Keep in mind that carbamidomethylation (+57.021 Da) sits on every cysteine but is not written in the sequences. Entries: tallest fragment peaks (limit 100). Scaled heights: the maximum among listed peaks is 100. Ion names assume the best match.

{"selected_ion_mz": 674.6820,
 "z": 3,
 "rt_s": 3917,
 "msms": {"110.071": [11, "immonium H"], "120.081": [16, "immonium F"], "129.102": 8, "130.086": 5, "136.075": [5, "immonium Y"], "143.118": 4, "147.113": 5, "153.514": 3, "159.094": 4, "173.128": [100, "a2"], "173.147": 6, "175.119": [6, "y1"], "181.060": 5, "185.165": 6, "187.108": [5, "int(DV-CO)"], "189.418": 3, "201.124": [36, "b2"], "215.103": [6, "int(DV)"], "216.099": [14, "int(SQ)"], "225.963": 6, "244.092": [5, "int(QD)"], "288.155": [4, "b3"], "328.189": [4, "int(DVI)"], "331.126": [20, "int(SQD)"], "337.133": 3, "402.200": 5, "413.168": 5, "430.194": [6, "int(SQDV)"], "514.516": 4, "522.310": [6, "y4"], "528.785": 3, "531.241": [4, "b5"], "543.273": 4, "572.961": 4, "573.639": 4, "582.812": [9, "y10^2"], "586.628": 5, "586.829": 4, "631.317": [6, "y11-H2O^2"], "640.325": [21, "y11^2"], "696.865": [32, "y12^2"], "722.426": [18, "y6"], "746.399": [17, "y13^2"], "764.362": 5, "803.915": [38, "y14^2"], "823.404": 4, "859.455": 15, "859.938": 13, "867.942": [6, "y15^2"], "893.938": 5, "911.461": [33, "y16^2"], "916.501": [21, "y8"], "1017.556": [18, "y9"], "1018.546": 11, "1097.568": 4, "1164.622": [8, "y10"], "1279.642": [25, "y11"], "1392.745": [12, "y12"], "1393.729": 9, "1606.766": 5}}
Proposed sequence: SLSQDVIDFTGHSLALYR
Probability correct: 0.99
Could also be: none in contention
Calculated mass: 2021.0218 Da; Precursor mass error: +1.2 ppm; Intensity explained: 75%; Bond coverage: 12 of 17; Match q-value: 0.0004; Protein: Rab GDP dissociation inhibitor (LOC118300425, A0A8D3C1X4); Protein's organism: Scophthalmus maximus; Measured neutral mass: 2021.024 Da

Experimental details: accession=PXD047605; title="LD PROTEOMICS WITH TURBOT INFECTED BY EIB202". The analysed material came from Scophthalmus maximus. Experimental condition: material: liver lipid droplets; time: 48 hours post-injection; treatment: PBS injection (control). Proteins were subjected to digestion with trypsin. Acquisition: HCD on Q Exactive HF.